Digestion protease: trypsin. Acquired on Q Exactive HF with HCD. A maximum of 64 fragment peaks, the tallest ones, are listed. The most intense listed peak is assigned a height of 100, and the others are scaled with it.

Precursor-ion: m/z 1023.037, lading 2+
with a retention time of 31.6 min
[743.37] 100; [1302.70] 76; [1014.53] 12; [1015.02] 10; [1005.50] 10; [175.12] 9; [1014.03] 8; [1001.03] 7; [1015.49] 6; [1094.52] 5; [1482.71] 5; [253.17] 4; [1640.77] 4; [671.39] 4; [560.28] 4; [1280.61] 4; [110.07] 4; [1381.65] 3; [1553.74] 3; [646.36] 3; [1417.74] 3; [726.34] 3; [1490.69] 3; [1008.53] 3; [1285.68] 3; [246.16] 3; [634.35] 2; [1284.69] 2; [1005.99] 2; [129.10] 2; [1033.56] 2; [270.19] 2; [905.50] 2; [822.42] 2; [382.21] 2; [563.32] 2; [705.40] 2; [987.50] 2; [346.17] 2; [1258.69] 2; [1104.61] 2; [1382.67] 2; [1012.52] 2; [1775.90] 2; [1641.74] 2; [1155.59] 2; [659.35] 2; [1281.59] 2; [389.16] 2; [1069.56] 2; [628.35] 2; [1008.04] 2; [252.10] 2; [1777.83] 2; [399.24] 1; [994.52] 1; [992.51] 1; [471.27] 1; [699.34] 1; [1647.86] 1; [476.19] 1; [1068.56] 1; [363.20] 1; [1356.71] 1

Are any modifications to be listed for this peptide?
No, none.

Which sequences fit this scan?
LRETQDPTAQSLAASLSTR, 99%

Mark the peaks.
b6: 743.37
y13: 1302.70
parent-NH3^2+: 1014.53
y1: 175.12
parent-H2O^2+: 1014.03
b2-NH3: 253.17
y14: 1417.74
b6-NH3: 726.34
y13-NH3: 1285.68
y6: 634.35
y13-H2O: 1284.69
y10: 1033.56
b2: 270.19
y9: 905.50
b7-H2O: 822.42
b3-NH3: 382.21
y5: 563.32
y7: 705.40
y3-NH3: 346.17
y11: 1104.61
b9: 1012.52
y17: 1775.90
b5: 628.35
b3: 399.24
b9-H2O: 994.52
y3: 363.20

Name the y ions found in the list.
y1, y3, y5, y6, y7, y9, y10, y11, y13, y14 and y17.

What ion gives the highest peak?
Ion b6 is the peak at m/z 743.37: the first 6 residues (LRETQD), charge 1+.